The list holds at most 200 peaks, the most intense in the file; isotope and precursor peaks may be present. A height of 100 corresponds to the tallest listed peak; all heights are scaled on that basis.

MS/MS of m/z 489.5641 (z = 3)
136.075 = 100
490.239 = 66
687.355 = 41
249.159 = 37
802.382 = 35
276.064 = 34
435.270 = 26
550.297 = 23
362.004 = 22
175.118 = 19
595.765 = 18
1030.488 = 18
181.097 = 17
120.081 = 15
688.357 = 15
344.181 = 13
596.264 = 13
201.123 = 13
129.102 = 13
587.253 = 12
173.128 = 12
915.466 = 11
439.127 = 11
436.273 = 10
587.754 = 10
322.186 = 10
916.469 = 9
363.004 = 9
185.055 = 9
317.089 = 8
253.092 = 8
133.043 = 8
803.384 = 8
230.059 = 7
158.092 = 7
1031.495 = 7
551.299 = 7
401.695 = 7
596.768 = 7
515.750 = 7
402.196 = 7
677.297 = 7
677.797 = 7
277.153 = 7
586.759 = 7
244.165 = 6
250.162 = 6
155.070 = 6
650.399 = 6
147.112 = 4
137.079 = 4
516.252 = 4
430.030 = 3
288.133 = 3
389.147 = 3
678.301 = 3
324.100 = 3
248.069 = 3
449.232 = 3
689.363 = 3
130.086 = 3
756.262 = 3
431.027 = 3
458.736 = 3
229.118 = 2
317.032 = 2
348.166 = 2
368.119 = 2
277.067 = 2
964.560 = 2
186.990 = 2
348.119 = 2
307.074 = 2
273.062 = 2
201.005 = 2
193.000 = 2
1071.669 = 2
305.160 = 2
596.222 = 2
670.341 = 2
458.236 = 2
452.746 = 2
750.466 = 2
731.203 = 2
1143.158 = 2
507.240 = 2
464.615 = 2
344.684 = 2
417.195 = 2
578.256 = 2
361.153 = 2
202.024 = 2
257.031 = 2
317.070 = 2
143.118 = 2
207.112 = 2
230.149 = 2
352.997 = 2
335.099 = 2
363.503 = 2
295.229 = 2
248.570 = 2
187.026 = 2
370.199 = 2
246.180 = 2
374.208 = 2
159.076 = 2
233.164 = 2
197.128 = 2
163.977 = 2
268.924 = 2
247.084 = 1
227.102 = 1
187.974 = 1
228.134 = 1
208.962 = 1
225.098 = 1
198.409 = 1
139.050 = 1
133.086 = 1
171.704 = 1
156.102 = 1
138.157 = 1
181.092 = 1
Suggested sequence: LYC[Carbamidomethyl]DIDHDLFR
Probability: 99%
PTMs: carbamidomethylation on C3; Chemical formula: C65H95N17O20S; Calculated mass: 1465.6660 Da; Cleavages seen: 10 of 10; Precursor neutral mass: 1465.670 Da; Residues the ladder does not order: none
Labelled peaks:
imm F 120.081
imm C(cam) 133.043
imm Y 136.075
imm Y isotope 137.079
y1-NH3 158.092
y1 175.118
int(DI-CO) 201.123
int(DH-CO) 225.098
int(DI) 229.118
int(C[Carbamidomethyl]D-CO) 248.069
a2 249.159
a2 isotope 250.162
int(DH) 253.092
int(C[Carbamidomethyl]D) 276.064
int(C[Carbamidomethyl]D) isotope 277.067
b2 277.153
y2-NH3 305.160
y2 322.186
int(YC[Carbamidomethyl]) 324.100
y5^2+ 344.181
y5^2+ isotope 344.684
int(DHD) 368.119
int(C[Carbamidomethyl]DI) 389.147
y6^2+ 401.695
y6^2+ isotope 402.196
y3 435.270
y3 isotope 436.273
int(YC[Carbamidomethyl]D) 439.127
y7-H2O^2+ 449.232
y7^2+ 458.236
y8-NH3^2+ 507.240
y8^2+ 515.750
y8^2+ isotope 516.252
y4 550.297
y4 isotope 551.299
y9-H2O^2+ 586.759
y9-NH3^2+ 587.253
y9-NH3^2+ isotope 587.754
y9^2+ 595.765
y9^2+ isotope 596.264
y9^2+ 2nd isotope 596.768
y10^2+ 677.297
y10^2+ isotope 677.797
y10^2+ 2nd isotope 678.301
y5 687.355
y5 isotope 688.357
y5 2nd isotope 689.363
y6 802.382
y6 isotope 803.384
y7 915.466
y7 isotope 916.469
y8 1030.488
y8 isotope 1031.495

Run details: The sample material stems from Saccharomyces cerevisiae. Immunopurified OST complexes (Ost4-1D4 tag) digested by FASP with trypsin; for site occupancy, peptides deglycosylated with EndoH; C18 ZipTip desalting; nanoLC C18 on Q Exactive, HCD data-dependent MS/MS (400–2000 m/z for occupancy, 800–2000 m/z for glycoprofiling). Sample conditions: strain: BY4742 derivative; material: purified oligosaccharyltransferase complex; genotype: OST3 complex only (ost6 deletion, OST3 overexpression, OST4-1D4 tag); extract: tryptic peptides, EndoH deglycosylated. Cleavage enzyme: trypsin. Recorded with HCD fragmentation (instrument: Q Exactive).